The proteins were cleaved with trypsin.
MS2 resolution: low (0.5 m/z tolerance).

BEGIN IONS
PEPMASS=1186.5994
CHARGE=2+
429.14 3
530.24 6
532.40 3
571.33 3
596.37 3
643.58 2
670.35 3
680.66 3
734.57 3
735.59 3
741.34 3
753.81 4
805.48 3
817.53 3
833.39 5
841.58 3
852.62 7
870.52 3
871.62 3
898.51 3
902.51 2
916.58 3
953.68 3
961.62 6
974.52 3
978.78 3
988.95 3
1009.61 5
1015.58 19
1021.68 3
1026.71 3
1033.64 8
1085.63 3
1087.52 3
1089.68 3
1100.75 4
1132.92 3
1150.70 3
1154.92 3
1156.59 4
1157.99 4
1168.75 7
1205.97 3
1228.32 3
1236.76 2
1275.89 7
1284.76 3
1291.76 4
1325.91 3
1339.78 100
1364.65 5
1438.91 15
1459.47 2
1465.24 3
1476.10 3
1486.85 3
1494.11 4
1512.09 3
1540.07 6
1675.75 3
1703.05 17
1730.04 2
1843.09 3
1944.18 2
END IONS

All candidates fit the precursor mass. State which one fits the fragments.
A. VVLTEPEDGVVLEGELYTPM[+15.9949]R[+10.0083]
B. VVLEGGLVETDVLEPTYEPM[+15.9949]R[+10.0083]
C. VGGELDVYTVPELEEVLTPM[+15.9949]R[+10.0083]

VGGELDVYTVPELEEVLTPM[+15.9949]R[+10.0083], candidate C. Matching b and y ions: 5 for A, 4 for B and 16 for C.

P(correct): 98%
Marked peaks:
mz,ion
429.14,y3
530.24,y4
571.33,b6
643.58,y5
805.48,a8
833.39,b8
871.62,y7
916.58,b9-H2O
1015.58,b10-H2O or y17^2+
1033.64,b10
1339.78,y11
1438.91,y12
1540.07,y13
1703.05,y14
1730.04,b16
1843.09,b17
1944.18,b18